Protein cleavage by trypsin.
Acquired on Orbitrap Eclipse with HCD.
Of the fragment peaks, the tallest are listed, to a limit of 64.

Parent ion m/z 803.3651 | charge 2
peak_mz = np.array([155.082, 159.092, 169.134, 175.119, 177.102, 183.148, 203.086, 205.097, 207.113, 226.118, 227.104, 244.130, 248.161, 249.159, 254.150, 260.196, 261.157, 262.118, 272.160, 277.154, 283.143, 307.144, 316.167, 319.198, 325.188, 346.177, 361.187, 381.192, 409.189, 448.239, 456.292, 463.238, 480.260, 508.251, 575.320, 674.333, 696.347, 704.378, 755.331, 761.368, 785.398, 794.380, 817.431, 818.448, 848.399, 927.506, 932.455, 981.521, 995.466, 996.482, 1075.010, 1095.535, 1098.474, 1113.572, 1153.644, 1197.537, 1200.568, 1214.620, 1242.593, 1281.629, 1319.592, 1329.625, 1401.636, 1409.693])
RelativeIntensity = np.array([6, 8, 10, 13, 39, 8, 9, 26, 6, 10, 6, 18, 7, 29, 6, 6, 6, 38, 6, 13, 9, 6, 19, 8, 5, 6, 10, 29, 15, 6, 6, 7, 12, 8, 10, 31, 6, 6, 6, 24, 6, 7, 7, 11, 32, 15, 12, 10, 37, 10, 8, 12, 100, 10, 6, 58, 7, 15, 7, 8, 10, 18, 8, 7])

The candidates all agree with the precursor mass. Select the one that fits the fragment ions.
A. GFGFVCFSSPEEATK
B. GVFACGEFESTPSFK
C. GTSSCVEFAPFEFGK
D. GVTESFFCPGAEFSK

Which one? A, GFGFVCFSSPEEATK.

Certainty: 0.99
Peak annotations: y2 +TK at 248.16; y3 +A at 319.20; y4 +E at 448.24; y6 +PE at 674.33; y7 +S at 761.37; y7++ at 381.19; y8 +S at 848.40; y9 +F at 995.47; y10 +C at 1098.47; y11 +V at 1197.54; y13 +GF at 1401.64; b2 +GF at 205.10; b3 +G at 262.12; b4 +F at 409.19; b5 +V at 508.25; a2 at 177.10; a5 at 480.26; internal VC at 203.09; internal PE at 227.10